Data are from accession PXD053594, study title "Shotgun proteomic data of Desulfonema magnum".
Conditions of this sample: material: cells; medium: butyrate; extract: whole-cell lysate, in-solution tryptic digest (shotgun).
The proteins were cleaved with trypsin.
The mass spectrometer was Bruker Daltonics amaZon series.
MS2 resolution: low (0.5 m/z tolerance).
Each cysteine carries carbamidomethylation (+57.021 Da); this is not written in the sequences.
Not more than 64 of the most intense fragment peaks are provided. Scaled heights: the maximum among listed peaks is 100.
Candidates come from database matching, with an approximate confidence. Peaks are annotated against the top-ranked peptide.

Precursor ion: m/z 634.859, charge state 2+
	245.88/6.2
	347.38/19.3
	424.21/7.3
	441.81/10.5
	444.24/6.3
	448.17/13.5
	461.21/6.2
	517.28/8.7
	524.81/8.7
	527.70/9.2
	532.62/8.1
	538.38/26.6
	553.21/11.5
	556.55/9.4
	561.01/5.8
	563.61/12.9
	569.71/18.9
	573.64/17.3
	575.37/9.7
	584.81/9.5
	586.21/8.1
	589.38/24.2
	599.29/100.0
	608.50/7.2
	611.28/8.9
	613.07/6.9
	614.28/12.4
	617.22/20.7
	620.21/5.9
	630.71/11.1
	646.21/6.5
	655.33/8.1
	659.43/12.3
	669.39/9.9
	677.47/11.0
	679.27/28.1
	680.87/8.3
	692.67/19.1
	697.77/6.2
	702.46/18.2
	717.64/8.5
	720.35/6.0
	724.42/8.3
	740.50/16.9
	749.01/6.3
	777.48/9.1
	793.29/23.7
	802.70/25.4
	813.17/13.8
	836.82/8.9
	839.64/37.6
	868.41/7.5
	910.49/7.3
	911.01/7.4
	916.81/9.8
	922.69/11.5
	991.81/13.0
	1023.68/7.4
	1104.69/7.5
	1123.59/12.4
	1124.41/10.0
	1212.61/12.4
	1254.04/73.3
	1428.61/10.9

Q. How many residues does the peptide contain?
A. Length: 11 residues.

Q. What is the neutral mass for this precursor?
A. Take the m/z, subtract 1.00728, multiply what remains by 2, and you get 1267.703 Da.

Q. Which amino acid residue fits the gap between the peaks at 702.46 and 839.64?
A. A residue mass of 137.06, that of histidine (H), matches the observed gap of 137.18.

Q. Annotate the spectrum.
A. y3 (347.38) | y5 (589.38) | y6 (702.46) | y7 (839.64) | y8 (910.49) | y10 2+ (569.71) | b8 (922.69) | b10-H2O (1104.69)

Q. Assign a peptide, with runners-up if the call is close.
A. MNLAHLIETVK
Match probability: 0.99

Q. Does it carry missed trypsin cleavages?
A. Count: 0.

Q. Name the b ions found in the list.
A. b8.

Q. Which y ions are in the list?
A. y3, y5, y6, y7, y8 and y10.

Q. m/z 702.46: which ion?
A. Peak m/z 702.46 -> y6: the last 6 residues (LIETVK), charge 1+.